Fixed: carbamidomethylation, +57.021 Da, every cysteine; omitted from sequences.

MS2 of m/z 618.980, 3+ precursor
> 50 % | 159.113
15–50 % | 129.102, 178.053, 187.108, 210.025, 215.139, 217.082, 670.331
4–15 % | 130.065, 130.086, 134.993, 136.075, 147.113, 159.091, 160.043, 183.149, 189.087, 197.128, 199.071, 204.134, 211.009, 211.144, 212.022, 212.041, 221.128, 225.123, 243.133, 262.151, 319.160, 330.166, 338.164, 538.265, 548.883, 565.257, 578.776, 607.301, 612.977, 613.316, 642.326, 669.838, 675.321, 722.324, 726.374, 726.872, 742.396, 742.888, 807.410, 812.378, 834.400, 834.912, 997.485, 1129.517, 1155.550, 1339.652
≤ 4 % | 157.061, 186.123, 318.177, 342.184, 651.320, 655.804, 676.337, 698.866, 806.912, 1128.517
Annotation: 262.151 (y2+), 538.265 (y4+), 675.321 (y5+), 338.164 (y5++), 812.378 (y6+), 1155.550 (y9+), 642.326 (y10++), 698.866 (y11++), 742.396 (y12++), 806.912 (y13++), 243.133 (b2+), 225.123 (b2-H2O+), 342.184 (b6-NH3++), 215.139 (a2+), 612.977 (p-H2O+++), 613.316 (p-NH3+++), 330.166 (int LES), 807.410 (y13++ isotope)
Best match: ELESIKTELHHFESR (0.99)
Modifications: none | Explained intensity: 23% | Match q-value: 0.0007 | Protein match: LD29322p (Dmel\CG8507, Q9VH64) | Position in protein: 304-318 | Species: Drosophila melanogaster | Neutral mass: 1853.918 Da | Stretches of unproven order: E1-L2, T7-L9, F12-E13, S14-R15

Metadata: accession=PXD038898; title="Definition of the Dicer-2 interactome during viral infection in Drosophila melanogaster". The analysed material came from Drosophila melanogaster. The study maps in vivo protein partners of Dicer-2 in adult fruit flies by anti-GFP immunoprecipitation and mass spectrometry. Dicer-2 null flies complemented with wild-type, helicase-mutant or RNase III-mutant GFP::Dicer-2 were compared with control lines (wild-type and GFP-expressing) after mock (TRIS) or Drosophila C virus injection, in triplicate. Experimental condition: material: whole adult flies; extract: anti-GFP immunoprecipitate. enzyme=trypsin. The instrument was Q Exactive.